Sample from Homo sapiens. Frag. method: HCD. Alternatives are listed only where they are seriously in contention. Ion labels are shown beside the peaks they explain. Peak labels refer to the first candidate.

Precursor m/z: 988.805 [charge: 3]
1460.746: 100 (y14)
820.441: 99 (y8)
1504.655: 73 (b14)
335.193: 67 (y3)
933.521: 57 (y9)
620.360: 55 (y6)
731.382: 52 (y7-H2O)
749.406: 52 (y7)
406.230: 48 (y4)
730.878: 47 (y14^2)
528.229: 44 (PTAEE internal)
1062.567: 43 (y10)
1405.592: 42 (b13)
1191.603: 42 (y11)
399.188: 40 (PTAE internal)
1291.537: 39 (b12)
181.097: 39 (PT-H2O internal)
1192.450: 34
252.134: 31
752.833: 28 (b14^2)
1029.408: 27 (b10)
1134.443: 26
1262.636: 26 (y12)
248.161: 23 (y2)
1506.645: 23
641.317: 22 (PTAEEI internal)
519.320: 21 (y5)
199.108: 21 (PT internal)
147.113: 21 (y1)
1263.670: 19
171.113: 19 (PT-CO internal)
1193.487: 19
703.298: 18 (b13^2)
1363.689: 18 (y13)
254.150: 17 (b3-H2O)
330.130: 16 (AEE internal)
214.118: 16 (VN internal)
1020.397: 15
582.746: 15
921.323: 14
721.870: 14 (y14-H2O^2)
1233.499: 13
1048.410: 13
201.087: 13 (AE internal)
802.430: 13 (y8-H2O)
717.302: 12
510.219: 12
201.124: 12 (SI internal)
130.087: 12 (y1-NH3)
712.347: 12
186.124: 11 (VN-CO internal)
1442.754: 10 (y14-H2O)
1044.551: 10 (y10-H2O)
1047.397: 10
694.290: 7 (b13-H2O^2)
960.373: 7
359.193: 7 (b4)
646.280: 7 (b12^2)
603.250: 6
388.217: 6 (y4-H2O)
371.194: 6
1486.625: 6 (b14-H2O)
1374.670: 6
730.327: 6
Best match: ASISSEDSHDYVNVPTAEEIAETLASTK (99%)
Modifications: none
Intensity explained: 82%
Cleavages seen: 18 of 27
Order not shown by the fragments: A1-S4, S5-D10, Y11-V12